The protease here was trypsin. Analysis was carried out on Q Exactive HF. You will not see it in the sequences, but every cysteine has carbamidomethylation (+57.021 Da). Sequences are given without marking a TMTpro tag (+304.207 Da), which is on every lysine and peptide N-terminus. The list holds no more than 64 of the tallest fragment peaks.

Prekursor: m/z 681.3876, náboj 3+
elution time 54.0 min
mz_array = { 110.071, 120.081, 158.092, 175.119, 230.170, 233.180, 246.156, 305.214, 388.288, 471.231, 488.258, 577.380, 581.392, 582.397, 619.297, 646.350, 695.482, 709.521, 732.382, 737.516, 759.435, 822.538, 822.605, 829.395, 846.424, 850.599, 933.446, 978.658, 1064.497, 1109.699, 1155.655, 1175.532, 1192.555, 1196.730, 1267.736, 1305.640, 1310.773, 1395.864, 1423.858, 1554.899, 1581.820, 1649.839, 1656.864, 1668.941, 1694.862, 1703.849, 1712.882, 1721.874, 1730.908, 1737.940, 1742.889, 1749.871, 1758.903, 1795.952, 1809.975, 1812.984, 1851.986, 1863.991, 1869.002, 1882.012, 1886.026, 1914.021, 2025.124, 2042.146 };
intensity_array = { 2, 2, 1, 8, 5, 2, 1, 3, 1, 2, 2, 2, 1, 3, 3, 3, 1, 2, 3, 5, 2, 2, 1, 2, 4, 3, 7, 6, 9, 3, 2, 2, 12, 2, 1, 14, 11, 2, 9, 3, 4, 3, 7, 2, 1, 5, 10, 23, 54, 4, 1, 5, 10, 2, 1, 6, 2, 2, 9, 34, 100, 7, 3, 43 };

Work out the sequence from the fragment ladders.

The precursor m/z of 681.3876 at charge 3+ translates to a neutral mass of 2041.141 Da.

y series read C-terminus first; origin at water plus a proton (19.018):
y1 175.119: +156.101 = R
y2 246.156: +71.037 = A
y4 488.258: +242.102 = possibly N + Q (order not shown)
y5 619.297: +131.039 = M
y6 732.382: +113.085 = L/I
y7 846.424: +114.042 = N
y9 1064.497: +218.073 = possibly A + M(+15.99), or M + S (order not shown)
y10 1192.555: +128.058 = Q
y11 1305.640: +113.085 = L/I
The whole peptide (MH+) lies 736.51 above the last y ion, matching K(+304.21) with the terminal +304.21

The b ions, taken from the N-terminus, build up from a proton (1.007):
b1 737.516: +736.509 = K(+304.21) with the terminal +304.21
b2 850.599: +113.083 = L/I
b3 978.658: +128.059 = Q
b4 1109.699: +131.041 = M
b5 1196.730: +87.031 = S
b6 1310.773: +114.043 = N
b7 1423.858: +113.085 = L/I
b8 1554.899: +131.041 = M
b9 1668.941: +114.042 = N
MH+ - H2O - last b ion: 355.20 = a gap (residues unknown)

From b 1668.941, y 246.156 and the neutral mass: 128.06 = Q

The matching peptide is KIQMSNLMNQAR; 2041.142 Da is its calculated mass. Telling L from I takes more than these masses.

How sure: almost certain
Peak labels:
ion	m/z
y1	175.12
y2	246.16
y4	488.26
y5	619.30
y6	732.38
y7	846.42
y9	1064.50
y10	1192.56
y11	1305.64
b1	737.52
b2	850.60
b3	978.66
b4	1109.70
b5	1196.73
b6	1310.77
b7	1423.86
b8	1554.90
b9	1668.94
y1-17	158.09
y4-17	471.23
y7-17	829.40
y10-17	1175.53
a1	709.52
a2	822.61
a7	1395.86
precursor	2042.15
tag ion	305.21